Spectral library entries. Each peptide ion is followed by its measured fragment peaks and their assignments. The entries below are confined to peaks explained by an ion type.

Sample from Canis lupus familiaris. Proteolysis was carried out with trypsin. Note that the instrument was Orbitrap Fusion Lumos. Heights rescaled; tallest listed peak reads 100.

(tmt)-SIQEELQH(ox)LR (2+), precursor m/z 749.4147
110.07 15 immonium H
158.09 14 y(1)-NH3
175.12 44 y(1)
230.17 100 whole tag
271.18 27 y(2)-NH3
317.20 41 b(1)
424.23 20 y(3)-NH3
430.29 32 b(2)
530.35 18 a(3)
558.35 23 b(3)
682.40 27 y(5)
687.39 26 b(4)
740.41 19 p-H2O++
816.43 53 b(5)
929.51 21 b(6)
940.49 21 y(7)
1057.57 17 b(7)
1068.54 29 y(8)
1181.63 25 y(9)
1210.62 19 b(8)
Est. probability: 90%

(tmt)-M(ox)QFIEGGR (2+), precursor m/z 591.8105
158.09 38 y(1)-NH3
175.12 45 y(1)
230.17 71 whole tag
272.14 23 y(3)-NH3
289.16 100 y(3)
401.18 13 y(4)-NH3
418.20 10 y(4)
441.27 33 b(2)-CH4SO
588.34 81 b(3)-CH4SO
652.33 11 b(3)
678.36 27 y(6)
701.42 50 b(4)-CH4SO
788.41 10 y(7)-H2O
789.39 20 y(7)-NH3
806.42 42 y(7)
830.46 66 b(5)-CH4SO
887.49 20 b(6)-CH4SO
944.51 13 b(7)-CH4SO
Est. probability: 99%